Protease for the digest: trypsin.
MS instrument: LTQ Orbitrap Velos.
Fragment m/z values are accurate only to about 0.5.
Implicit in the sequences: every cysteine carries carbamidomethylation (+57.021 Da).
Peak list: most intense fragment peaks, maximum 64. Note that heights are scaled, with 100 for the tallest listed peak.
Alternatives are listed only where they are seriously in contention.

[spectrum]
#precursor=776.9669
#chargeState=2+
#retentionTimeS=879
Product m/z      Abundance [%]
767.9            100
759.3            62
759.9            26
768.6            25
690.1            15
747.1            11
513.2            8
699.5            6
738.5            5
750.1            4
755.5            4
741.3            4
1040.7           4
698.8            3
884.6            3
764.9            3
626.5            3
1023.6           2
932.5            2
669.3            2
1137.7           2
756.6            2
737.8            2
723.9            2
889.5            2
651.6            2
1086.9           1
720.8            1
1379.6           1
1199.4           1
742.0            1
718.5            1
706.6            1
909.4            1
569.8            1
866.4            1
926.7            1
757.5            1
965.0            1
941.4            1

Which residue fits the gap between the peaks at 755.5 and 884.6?
The gap is 129.1, which matches glutamate (E), residue mass 129.0.

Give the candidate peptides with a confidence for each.
RKLDREEIKPIR
Confidence: high, 99%

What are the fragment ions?
626.5 y5
755.5 y6 +E
884.6 y7 +E
698.8 y11²⁺
669.3 b5
738.5 y6-NH3
1137.7 y9-H2O
690.1 b11²⁺ or y11-H2O²⁺
767.9 p-H2O²⁺
756.6 y6 M+1